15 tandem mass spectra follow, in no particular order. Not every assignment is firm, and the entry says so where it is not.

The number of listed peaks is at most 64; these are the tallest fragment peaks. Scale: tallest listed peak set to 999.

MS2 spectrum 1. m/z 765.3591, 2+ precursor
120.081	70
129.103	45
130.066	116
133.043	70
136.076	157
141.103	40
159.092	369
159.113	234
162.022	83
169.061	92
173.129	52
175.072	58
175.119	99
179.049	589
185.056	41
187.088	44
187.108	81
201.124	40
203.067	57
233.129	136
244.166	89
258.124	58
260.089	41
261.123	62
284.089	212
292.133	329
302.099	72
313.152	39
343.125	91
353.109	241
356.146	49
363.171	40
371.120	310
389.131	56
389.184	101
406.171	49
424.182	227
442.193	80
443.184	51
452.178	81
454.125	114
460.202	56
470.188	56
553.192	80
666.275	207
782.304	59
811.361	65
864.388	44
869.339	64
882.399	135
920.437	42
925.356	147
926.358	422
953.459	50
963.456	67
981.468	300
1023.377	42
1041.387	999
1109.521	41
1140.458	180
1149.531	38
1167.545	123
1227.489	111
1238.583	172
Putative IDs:
#1 ATLDGHTDAVWALC[+57.0215], probability 85%
#2 something unlisted, probability 15%
Ion assignments: 133.043 Imm-C(cam), 159.092 Imm-W, 179.049 y(1), 292.133 y(2), 363.171 y(3), 811.361 b(8), 864.388 b(9)-H2O, 882.399 b(9), 963.456 b(10)-H2O, 981.468 b(10), 1149.531 b(11)-H2O, 1167.545 b(11), 1238.583 b(12)

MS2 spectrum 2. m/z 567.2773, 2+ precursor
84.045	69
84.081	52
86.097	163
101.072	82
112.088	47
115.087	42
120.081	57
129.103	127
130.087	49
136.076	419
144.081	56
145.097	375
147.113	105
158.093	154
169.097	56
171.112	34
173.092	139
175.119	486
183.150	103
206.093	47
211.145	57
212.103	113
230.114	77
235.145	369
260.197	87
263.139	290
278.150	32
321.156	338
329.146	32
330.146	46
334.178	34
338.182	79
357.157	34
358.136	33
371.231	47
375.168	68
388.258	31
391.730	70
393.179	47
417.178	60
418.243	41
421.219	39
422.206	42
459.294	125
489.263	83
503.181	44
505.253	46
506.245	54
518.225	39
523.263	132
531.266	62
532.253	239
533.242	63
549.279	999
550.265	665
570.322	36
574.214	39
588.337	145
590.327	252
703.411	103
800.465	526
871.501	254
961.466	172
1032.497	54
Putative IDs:
#1 TAD[-18.0106]EFEAQLK, probability 65%
#2 TADE[-18.0106]FEAQLK, probability 10%
#3 something unlisted, probability 25%
Ion assignments, taking the likeliest candidate: 84.045 Imm-E-H2O, 84.081 Imm-K-NH3, 86.097 Imm-L/I, 101.072 Imm-Q, 120.081 Imm-F, 129.103 y(1)-H2O, 130.087 y(1)-NH3, 145.097 a(2), 147.113 y(1), 173.092 b(2), 260.197 y(2), 371.231 y(3)-NH3, 388.258 y(3), 459.294 y(4), 570.322 y(5)-H2O, 588.337 y(5), 961.466 y(8), 1032.497 y(9)

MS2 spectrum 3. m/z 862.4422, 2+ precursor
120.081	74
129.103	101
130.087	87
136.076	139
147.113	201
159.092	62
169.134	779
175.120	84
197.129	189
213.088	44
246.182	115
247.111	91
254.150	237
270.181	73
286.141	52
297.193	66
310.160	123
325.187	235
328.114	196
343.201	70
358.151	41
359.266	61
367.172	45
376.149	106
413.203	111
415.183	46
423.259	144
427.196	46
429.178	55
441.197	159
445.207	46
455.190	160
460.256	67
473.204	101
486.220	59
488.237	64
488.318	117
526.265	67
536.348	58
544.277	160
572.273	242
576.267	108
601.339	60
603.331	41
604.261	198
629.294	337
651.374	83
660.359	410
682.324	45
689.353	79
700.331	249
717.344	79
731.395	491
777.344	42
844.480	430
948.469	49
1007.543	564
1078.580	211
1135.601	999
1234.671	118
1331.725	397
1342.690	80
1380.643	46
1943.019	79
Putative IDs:
#1 QYTPVGAYLAGDEIVK, probability 99%
Ion assignments: 129.103 y(1)-H2O, 130.087 y(1)-NH3, 136.076 Imm-Y, 147.113 y(1), 169.134 int. PV-CO, 197.129 int. PV, 246.182 y(2), 254.150 int. PVG, 325.187 int. PVGA, 359.266 y(3), 376.149 b(3)-NH3, 415.183 int. GDEI, 473.204 b(4)-NH3, 572.273 b(5)-NH3, 601.339 int. PVGAYL, 603.331 y(5), 629.294 b(6)-NH3, 660.359 y(6), 700.331 b(7)-NH3, 731.395 y(7), 844.480 y(8), 1007.543 y(9), 1078.580 y(10), 1135.601 y(11), 1234.671 y(12), 1331.725 y(13)

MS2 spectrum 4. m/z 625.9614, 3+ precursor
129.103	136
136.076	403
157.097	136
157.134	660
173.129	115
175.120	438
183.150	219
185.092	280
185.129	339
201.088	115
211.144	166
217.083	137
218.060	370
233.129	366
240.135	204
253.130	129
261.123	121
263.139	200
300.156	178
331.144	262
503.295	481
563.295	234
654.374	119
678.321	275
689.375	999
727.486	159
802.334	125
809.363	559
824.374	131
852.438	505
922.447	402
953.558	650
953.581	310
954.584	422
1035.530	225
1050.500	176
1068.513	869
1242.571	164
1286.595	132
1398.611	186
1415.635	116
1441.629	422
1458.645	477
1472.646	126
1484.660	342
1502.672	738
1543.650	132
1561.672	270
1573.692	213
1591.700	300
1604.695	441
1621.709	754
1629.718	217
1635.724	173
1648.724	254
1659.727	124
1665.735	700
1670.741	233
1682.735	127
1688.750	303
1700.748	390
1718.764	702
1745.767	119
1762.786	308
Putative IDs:
#1 LPYSEFTAQFSALHAR and a calcium ion in place of two protons (+37.947 Da), position not fixed by the fragments, probability 35%
#2 something unlisted, probability 65%
Ion assignments: 136.076 Imm-Y, 175.120 y(1), 183.150 a(2), 211.144 b(2), 654.374 y(6), 824.374 y(14)-H2O^2+, 1398.611 y(12)-NH3, 1415.635 y(12), 1484.660 y(13)-H2O, 1502.672 y(13), 1665.735 y(14), 1745.767 y(15)-NH3, 1762.786 y(15)

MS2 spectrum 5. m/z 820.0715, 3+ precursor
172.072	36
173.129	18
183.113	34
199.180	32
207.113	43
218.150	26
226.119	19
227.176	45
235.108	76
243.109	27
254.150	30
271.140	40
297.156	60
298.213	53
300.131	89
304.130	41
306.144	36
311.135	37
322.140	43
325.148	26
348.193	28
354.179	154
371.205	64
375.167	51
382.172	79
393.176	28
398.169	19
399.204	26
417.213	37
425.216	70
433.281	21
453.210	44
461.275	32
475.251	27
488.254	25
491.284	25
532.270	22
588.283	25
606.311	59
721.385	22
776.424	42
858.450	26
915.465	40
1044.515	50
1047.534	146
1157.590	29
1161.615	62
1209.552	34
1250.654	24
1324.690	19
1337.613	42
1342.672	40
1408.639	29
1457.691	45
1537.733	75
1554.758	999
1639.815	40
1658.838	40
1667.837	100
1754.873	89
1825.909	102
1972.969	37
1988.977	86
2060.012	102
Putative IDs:
#1 GANGVAYASLPDNAIEH[+57.0215]FVEQAK, probability 55%
#2 GANGVAYASLPDNAIE[+57.0215]HFVEQAK, probability 15%
#3 something unlisted, probability 30%
Ion assignments, taking the likeliest candidate: 172.072 int. NG, 207.113 int. AY-CO, 218.150 y(2), 235.108 int. AY, 243.109 b(3), 271.140 int. NGV, 300.131 b(4), 304.130 int. YAS-H2O, 306.144 int. AYA, 322.140 int. YAS, 371.205 a(5), 382.172 b(5)-NH3, 393.176 int. AYAS, 398.169 int. PDNA, 399.204 b(5), 453.210 b(6)-NH3, 475.251 y(4), 606.311 y(10)-NH3^2+, 721.385 y(6), 915.465 y(7), 1044.515 y(8), 1157.590 y(9), 1342.672 y(11), 1457.691 y(12), 1537.733 y(13)-NH3, 1554.758 y(13), 1667.837 y(14), 1754.873 y(15), 1825.909 y(16), 1988.977 y(17), 2060.012 y(18)

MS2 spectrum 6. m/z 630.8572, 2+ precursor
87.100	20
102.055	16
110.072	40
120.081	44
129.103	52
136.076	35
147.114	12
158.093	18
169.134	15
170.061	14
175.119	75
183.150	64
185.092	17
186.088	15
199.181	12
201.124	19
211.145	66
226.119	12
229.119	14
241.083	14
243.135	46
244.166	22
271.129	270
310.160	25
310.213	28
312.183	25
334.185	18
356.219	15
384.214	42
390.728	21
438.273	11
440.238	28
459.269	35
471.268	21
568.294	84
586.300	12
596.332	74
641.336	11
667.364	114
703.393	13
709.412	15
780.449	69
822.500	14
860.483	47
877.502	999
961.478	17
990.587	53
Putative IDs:
#1 [+27.9949]-EILPLVQQHR, probability 85%
#2 something unlisted, probability 15%
Ion assignments: 102.055 Imm-E, 110.072 Imm-H, 158.093 y(1)-NH3, 175.119 y(1), 183.150 int. LP-CO, 211.145 int. LP, 243.135 a(2), 271.129 b(2), 310.213 int. PLV, 334.185 y(5)^2+, 356.219 a(3), 384.214 b(3), 390.728 y(6)^2+, 438.273 int. PLVQ, 440.238 y(3), 568.294 y(4), 667.364 y(5), 703.393 int. PLVQQH, 780.449 y(6), 860.483 y(7)-NH3, 877.502 y(7), 990.587 y(8)

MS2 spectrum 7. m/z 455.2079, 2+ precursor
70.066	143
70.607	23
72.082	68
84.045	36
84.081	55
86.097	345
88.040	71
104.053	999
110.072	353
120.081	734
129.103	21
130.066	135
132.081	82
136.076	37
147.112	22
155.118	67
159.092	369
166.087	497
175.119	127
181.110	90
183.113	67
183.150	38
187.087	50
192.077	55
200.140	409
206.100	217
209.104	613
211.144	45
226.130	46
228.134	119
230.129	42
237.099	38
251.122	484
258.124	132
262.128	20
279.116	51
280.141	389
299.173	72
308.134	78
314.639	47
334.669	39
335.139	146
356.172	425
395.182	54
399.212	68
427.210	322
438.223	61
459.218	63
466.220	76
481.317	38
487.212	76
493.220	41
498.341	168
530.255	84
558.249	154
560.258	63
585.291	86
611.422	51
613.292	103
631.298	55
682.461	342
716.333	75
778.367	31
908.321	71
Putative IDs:
#1 MFAHAWF, probability 90%
Ion assignments: 104.053 Imm-M, 110.072 Imm-H, 120.081 Imm-F, 159.092 Imm-W, 166.087 y(1), 251.122 a(2), 279.116 b(2), 280.141 int. AHA, 356.172 int. FAH, 395.182 int. HAW, 427.210 int. FAHA, 459.218 a(4), 466.220 int. AHAW, 487.212 b(4), 530.255 a(5), 558.249 b(5), 560.258 y(4), 631.298 y(5), 778.367 y(6)

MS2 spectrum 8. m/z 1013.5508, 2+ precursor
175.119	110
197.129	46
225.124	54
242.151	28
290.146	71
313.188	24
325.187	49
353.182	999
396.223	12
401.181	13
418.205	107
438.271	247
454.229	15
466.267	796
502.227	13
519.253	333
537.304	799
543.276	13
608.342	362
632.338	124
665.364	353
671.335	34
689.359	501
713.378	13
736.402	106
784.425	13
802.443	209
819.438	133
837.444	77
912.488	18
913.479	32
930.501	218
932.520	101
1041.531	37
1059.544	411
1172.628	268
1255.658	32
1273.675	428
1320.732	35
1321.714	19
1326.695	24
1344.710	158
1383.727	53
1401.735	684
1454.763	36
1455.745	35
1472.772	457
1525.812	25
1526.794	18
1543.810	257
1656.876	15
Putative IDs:
#1 QIQIAAGATLEQLGLTQDR, probability 99%
Ion assignments: 175.119 y(1), 225.124 b(2)-NH3, 242.151 b(2), 290.146 y(2), 313.188 int. QIA, 353.182 b(3)-NH3, 401.181 y(3)-NH3, 418.205 y(3), 466.267 b(4)-NH3, 502.227 y(4)-NH3, 519.253 y(4), 537.304 b(5)-NH3, 608.342 b(6)-NH3, 632.338 y(5), 665.364 b(7)-NH3, 689.359 y(6), 736.402 b(8)-NH3, 784.425 y(7)-H2O, 802.443 y(7), 837.444 b(9)-NH3, 912.488 y(8)-H2O, 913.479 y(8)-NH3, 930.501 y(8), 1041.531 y(9)-H2O, 1059.544 y(9), 1172.628 y(10), 1255.658 y(11)-H2O, 1273.675 y(11), 1326.695 y(12)-H2O, 1344.710 y(12), 1383.727 y(13)-H2O, 1401.735 y(13), 1454.763 y(14)-H2O, 1455.745 y(14)-NH3, 1472.772 y(14), 1525.812 y(15)-H2O, 1526.794 y(15)-NH3, 1543.810 y(15)

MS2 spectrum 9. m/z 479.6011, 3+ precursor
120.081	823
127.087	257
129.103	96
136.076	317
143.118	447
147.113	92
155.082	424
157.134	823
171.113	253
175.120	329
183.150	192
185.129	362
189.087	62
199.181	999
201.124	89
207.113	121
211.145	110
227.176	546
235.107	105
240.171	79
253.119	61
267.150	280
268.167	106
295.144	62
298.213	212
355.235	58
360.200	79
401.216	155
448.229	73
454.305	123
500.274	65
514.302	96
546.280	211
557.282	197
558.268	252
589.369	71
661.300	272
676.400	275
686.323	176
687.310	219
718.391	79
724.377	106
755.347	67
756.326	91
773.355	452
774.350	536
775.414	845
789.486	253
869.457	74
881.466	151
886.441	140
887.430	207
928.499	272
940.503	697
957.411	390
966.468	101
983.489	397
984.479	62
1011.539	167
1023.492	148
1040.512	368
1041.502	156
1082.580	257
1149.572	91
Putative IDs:
#1 LLAVGPLSENT[-18.0106]GQR, probability 60%
#2 LLAVGPLS[-18.0106]ENTGQR, probability 15%
#3 LLAVGPLSE[-18.0106]NTGQR, probability 15%
Ion assignments, taking the likeliest candidate: 175.120 y(1), 199.181 a(2), 227.176 b(2), 268.167 int. GPL, 298.213 b(3), 360.200 y(3), 454.305 b(5), 557.282 y(5), 686.323 y(6), 755.347 y(7)-H2O, 756.326 y(7)-NH3, 773.355 y(7), 886.441 y(8), 966.468 y(9)-NH3, 983.489 y(9), 1023.492 y(10)-NH3, 1040.512 y(10)

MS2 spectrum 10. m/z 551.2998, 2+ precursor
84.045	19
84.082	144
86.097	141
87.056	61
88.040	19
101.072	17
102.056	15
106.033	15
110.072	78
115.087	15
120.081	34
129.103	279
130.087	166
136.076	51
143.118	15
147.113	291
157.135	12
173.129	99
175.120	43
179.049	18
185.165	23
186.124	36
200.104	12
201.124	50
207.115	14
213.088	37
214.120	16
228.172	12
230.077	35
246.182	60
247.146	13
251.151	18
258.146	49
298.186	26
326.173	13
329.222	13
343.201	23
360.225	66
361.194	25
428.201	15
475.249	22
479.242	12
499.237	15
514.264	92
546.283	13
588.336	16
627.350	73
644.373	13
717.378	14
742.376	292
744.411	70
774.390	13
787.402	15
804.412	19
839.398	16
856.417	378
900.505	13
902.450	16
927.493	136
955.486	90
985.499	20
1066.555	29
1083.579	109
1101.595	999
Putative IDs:
#1 [+27.9949]-LRSEIDNVK, probability 90%
Ion assignments: 84.045 Imm-E-H2O, 84.082 Imm-K-NH3, 86.097 Imm-L/I, 87.056 Imm-N, 88.040 Imm-D, 102.056 Imm-E, 129.103 y(1)-H2O, 130.087 y(1)-NH3, 147.113 y(1), 228.172 y(2)-H2O, 246.182 y(2), 298.186 b(2), 343.201 y(3)-NH3, 360.225 y(3), 475.249 y(4), 514.264 b(4), 588.336 y(5), 627.350 b(5), 717.378 y(6), 742.376 b(6), 804.412 y(7), 839.398 b(7)-NH3, 856.417 b(7), 927.493 a(8), 955.486 b(8), 1101.595 precursor

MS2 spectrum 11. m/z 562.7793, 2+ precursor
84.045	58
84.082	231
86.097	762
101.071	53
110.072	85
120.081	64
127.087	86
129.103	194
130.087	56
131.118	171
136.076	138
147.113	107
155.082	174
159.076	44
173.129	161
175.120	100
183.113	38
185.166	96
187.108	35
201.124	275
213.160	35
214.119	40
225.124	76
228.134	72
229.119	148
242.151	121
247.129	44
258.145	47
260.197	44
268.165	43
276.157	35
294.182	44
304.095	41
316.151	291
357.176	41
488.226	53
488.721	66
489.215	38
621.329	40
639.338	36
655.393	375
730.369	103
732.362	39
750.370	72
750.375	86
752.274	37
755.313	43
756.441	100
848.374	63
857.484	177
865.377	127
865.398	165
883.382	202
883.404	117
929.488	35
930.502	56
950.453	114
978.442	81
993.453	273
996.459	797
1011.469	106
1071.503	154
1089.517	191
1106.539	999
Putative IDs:
#1 LQDEEVILK + a calcium ion in place of two protons (+37.947 Da) (site open), probability 90%
Ion assignments: 84.045 Imm-E-H2O, 84.082 Imm-K-NH3, 86.097 Imm-L/I, 101.071 Imm-Q, 129.103 y(1)-H2O, 130.087 y(1)-NH3, 147.113 y(1), 225.124 b(2)-NH3, 242.151 b(2), 260.197 y(2), 357.176 b(3), 621.329 y(5)-H2O, 639.338 y(5), 750.370 y(6)-H2O, 752.274 b(6), 865.377 b(7), 865.398 y(7)-H2O, 883.404 y(7), 950.453 a(8), 978.442 b(8), 993.453 y(8)-H2O, 1011.469 y(8)

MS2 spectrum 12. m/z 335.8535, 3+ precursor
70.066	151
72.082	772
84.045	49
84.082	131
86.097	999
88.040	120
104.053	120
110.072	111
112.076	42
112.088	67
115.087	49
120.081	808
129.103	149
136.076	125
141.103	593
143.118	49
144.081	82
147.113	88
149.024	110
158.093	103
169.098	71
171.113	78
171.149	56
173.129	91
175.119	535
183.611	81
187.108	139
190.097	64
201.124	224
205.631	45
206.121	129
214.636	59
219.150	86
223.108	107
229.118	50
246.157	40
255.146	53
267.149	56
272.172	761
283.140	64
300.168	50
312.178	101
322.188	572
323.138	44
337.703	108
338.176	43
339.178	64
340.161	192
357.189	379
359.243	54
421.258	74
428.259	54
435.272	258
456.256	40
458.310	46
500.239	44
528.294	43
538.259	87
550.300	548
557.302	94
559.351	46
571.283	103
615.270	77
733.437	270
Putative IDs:
#1 [+57.0215]-KNGVDIFR, probability 55%
#2 K[+57.0215]NGVDIFR, probability 15%
#3 something unlisted, probability 30%
Ion assignments, taking the likeliest candidate: 72.082 Imm-V, 84.082 Imm-K-NH3, 86.097 Imm-L/I, 88.040 Imm-D, 112.088 Imm-R-NH3, 120.081 Imm-F, 158.093 y(1)-NH3, 175.119 y(1), 201.124 int. DI-CO, 229.118 int. DI, 272.172 a(2), 283.140 b(2)-NH3, 300.168 b(2), 322.188 y(2), 339.178 b(3)-H2O, 340.161 b(3)-NH3, 357.189 b(3), 435.272 y(3), 456.256 b(4), 550.300 y(4), 571.283 b(5)

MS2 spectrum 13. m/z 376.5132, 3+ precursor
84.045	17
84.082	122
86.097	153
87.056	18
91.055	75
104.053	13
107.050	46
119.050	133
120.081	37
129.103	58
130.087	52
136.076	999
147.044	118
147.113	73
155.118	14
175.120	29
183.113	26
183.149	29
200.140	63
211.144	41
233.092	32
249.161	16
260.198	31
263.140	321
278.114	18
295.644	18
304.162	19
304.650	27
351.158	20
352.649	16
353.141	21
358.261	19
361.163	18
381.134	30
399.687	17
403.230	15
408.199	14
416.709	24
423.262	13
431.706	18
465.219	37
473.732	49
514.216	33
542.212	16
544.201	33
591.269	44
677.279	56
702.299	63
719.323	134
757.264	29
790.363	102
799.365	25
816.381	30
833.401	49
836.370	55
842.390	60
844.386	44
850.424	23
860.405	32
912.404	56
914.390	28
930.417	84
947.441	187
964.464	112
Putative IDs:
#1 YNLEYYLK + a sodium ion in place of a proton (+21.982 Da) (site open), probability 90%
Ion assignments: 84.082 Imm-K-NH3, 86.097 Imm-L/I, 87.056 Imm-N, 129.103 y(1)-H2O, 130.087 y(1)-NH3, 136.076 Imm-Y, 147.113 y(1), 260.198 y(2), 278.114 b(2), 416.709 y(6)-H2O^2+, 423.262 y(3), 473.732 y(7)-H2O^2+, 542.212 b(4), 833.401 y(6)-NH3, 850.424 y(6), 947.441 y(7)-NH3, 964.464 y(7)

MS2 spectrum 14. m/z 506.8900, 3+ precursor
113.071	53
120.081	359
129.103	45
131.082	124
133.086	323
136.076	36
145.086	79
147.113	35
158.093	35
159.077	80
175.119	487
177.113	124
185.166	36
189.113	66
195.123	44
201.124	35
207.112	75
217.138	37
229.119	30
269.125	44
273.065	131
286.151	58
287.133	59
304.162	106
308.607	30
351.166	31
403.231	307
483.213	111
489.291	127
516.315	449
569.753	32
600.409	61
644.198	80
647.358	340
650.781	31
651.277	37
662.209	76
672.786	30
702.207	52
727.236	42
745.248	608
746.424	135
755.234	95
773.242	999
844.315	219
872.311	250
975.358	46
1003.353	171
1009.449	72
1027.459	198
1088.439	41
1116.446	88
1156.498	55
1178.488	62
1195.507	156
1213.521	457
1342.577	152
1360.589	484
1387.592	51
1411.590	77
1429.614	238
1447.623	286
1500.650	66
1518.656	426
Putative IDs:
#1 ASFGEGGEVMLVER plus a calcium ion in place of two protons (+37.947 Da), site not determined, probability 90%
Ion assignments: 120.081 Imm-F, 131.082 a(2), 158.093 y(1)-NH3, 159.077 b(2), 175.119 y(1), 201.124 int. EV-CO, 229.119 int. EV, 286.151 y(2)-H2O, 287.133 y(2)-NH3, 304.162 y(2), 403.231 y(3), 483.213 y(13)^3+, 516.315 y(4), 569.753 y(10)-H2O^2+, 644.198 b(7), 647.358 y(5), 745.248 a(8), 746.424 y(6), 755.234 b(8)-H2O, 773.242 b(8), 844.315 a(9), 872.311 b(9), 975.358 a(10), 1003.353 b(10), 1088.439 a(11), 1116.446 b(11), 1156.498 y(10), 1195.507 y(11)-H2O, 1213.521 y(11), 1342.577 y(12)-H2O, 1360.589 y(12), 1429.614 y(13)-H2O, 1447.623 y(13), 1518.656 precursor

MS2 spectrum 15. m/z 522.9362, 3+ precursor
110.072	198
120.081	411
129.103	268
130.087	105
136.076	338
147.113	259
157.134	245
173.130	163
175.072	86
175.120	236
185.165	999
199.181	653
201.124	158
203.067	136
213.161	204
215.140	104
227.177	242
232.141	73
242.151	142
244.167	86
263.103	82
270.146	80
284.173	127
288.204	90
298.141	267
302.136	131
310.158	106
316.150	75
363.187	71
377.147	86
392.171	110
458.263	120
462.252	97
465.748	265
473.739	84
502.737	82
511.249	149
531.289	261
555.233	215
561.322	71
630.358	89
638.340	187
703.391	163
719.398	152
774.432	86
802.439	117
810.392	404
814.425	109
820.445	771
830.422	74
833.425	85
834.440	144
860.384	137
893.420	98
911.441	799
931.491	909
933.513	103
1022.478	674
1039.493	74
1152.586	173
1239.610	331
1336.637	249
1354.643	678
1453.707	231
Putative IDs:
#1 IVDSLQTGDK[+226.0776]HK, probability 90%
Ion assignments: 110.072 Imm-H, 129.103 y(1)-H2O, 130.087 y(1)-NH3, 147.113 y(1), 173.130 int. SL-CO, 175.072 int. DS-CO, 185.165 a(2), 201.124 int. SL, 203.067 int. DS, 213.161 b(2), 242.151 int. LQ, 284.173 y(2), 298.141 int. DSL-H2O, 302.136 int. VDS, 316.150 int. DSL, 511.249 y(7)-H2O^2+, 638.340 y(3), 810.392 y(5), 814.425 b(8), 893.420 y(6)-H2O, 911.441 y(6), 1022.478 y(7)-NH3, 1039.493 y(7), 1152.586 y(8), 1239.610 y(9), 1336.637 y(10)-H2O, 1354.643 y(10), 1453.707 y(11)

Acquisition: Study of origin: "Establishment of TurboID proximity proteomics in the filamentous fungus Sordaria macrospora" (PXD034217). The material is from Sordaria macrospora. The peptides come from proteins digested with trypsin. Measurements were performed with Q Exactive HF as the instrument. Fragment m/z values are singly charged equivalents where a charge could be assigned, and as recorded otherwise.